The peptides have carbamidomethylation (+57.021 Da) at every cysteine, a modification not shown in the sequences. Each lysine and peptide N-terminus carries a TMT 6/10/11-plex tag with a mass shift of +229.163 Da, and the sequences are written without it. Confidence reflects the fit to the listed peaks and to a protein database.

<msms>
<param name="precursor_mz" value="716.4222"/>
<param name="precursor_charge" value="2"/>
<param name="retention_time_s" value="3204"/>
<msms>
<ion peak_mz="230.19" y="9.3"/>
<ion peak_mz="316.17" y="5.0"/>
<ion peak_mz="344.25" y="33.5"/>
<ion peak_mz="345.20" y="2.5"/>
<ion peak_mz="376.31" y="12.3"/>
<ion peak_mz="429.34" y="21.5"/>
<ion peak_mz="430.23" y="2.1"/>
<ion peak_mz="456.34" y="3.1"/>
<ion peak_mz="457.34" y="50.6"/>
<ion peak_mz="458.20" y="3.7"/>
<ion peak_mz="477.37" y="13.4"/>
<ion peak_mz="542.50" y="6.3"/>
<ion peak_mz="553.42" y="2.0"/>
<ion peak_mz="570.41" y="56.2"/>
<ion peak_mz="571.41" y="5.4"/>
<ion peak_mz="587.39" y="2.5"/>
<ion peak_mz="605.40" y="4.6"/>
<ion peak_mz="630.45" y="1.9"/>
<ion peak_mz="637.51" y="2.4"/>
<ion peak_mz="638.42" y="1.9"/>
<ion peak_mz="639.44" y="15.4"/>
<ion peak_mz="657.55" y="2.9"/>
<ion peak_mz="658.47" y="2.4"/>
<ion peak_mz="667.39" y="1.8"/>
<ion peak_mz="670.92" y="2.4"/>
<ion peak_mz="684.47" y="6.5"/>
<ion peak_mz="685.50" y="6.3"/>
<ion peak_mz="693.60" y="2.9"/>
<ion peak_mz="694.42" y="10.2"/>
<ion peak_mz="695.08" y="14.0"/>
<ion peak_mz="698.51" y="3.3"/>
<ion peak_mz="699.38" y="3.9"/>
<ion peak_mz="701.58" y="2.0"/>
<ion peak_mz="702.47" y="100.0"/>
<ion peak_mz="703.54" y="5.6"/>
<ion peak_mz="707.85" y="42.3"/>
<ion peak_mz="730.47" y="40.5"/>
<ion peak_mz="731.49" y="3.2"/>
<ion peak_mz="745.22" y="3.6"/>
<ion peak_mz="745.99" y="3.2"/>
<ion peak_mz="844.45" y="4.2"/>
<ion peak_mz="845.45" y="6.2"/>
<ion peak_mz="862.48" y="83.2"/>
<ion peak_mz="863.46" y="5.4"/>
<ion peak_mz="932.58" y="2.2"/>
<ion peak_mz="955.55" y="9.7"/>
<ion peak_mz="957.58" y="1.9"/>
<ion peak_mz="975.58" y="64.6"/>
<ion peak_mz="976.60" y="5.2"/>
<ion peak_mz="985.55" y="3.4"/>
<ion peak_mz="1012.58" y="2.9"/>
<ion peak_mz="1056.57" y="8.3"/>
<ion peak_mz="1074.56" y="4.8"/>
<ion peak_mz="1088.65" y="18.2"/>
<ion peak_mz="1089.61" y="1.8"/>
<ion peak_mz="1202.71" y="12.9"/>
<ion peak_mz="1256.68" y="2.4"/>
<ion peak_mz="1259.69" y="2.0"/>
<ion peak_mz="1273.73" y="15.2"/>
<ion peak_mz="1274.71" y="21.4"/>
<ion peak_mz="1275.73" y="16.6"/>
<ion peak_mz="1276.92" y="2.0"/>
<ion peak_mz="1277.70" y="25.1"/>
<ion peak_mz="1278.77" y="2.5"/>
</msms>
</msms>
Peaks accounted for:
376.31,y1 +K
477.37,y2 +T
605.40,y3 +Q
702.47,y4 +P
862.48,y5 +C
975.58,y6 +I
1088.65,y7 +I
344.25,b1 +N
457.34,b2 +I
570.41,b3 +I
730.47,b4 +C
955.55,b6 +PQ
1056.57,b7 +T
587.39,y3-H2O
684.47,y4-H2O
844.45,y5-H2O
845.45,y5-NH3
957.58,y6-H2O
553.42,b3-NH3
316.17,a1
429.34,a2
542.50,a3
707.85,precursor-H2O++
458.20,b2 13C
571.41,b3 13C
703.54,y4 13C
731.49,b4 13C
863.46,y5 13C
976.60,y6 13C
1089.61,y7 13C
Candidate: NIICPQTK
Match confidence: near certain, 99%
Mass error: -1.6 ppm | Share of listed intensity explained: 75% | Backbone bonds with an ion: 7 of 7 | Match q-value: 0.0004 | Taxon: Homo sapiens | Order not shown by the fragments: none

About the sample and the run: Source organism: Homo sapiens. Sample details: fraction: 17. Digestion of the proteins employed trypsin. Acquired on Orbitrap Fusion Lumos with CID. Expect fragment mass errors of up to 0.5 m/z.